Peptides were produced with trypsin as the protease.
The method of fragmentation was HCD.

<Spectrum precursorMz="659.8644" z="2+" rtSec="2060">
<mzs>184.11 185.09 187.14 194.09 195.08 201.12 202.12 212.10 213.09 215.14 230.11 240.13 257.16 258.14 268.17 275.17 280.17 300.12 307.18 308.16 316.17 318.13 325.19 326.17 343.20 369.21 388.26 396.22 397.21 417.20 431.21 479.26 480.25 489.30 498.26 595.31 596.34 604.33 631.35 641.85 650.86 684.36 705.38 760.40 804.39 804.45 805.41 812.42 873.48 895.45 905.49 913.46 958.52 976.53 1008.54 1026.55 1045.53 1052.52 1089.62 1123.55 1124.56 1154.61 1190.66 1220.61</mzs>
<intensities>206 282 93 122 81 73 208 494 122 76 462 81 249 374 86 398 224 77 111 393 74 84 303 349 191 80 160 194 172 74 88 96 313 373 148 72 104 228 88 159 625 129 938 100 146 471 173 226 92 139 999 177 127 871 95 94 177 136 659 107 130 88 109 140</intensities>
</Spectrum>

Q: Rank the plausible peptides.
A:
* QTLATVTDTIQK (prob. 99%)

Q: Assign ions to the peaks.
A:
- 187.14: TL-CO internal
- 201.12: TV internal
- 202.12: a2
- 212.10: b2-H2O
- 213.09: b2-NH3
- 215.14: TL internal
- 230.11: b2
- 257.16: y2-H2O
- 258.14: y2-NH3
- 275.17: y2
- 300.12: TDT-H2O internal
- 318.13: TDT internal
- 325.19: b3-H2O
- 326.17: b3-NH3
- 343.20: b3
- 388.26: y3
- 396.22: b4-H2O
- 397.21: b4-NH3
- 417.20: TVTD internal
- 431.21: TDTI internal
- 489.30: y4
- 498.26: b5-NH3
- 596.34: b6-H2O
- 604.33: y5
- 650.86: p-H2O++
- 705.38: y6
- 804.45: y7
- 812.42: b8-H2O
- 905.49: y8
- 913.46: b9-H2O
- 958.52: y9-H2O
- 976.53: y9
- 1026.55: b10-H2O
- 1089.62: y10
- 1154.61: b11-H2O
- 1190.66: y11